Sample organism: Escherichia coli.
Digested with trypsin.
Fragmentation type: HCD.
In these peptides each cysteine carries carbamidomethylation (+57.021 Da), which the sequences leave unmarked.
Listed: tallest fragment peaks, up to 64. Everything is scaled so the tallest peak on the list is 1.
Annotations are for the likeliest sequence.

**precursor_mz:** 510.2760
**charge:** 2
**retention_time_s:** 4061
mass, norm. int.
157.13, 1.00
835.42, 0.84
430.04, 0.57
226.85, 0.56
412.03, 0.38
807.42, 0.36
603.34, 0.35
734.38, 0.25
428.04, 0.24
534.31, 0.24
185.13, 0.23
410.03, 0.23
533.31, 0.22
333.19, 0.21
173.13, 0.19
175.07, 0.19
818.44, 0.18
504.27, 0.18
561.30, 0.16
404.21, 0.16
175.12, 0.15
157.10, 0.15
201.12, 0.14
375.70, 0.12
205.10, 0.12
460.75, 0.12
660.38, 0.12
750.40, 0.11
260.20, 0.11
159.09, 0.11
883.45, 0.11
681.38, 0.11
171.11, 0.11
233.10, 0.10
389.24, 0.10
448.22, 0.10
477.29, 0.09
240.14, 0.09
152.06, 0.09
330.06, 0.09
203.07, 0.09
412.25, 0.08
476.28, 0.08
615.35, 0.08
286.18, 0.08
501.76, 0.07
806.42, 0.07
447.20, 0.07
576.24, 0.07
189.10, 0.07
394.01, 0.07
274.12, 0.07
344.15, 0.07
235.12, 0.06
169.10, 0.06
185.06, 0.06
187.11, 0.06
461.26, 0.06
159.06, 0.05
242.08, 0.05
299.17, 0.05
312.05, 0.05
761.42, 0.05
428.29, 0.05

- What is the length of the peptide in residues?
  It contains 9 residues.

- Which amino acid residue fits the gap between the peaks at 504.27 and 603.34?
  A difference of 99.07 is observed; it matches valine (V), residue mass 99.07.

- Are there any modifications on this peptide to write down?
  No, nothing to report.

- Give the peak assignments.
  157.13: a2, 185.13: b2, 260.20: y2, 286.18: b3, 344.15: int(VDE), 389.24: y3, 501.76: p-NH3 2+, 504.27: y4, 603.34: y5, 734.38: y6, 835.42: y7

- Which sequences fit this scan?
  AITMVDELK (very high, 99%)
Likely co-fragmented peptide: DSGTVLDWK, charge 2, m/z 510.75; its peaks: 203.07: b2, 333.19: y2, 448.22: y3, 561.30: y4, 761.42: y6, 818.44: y7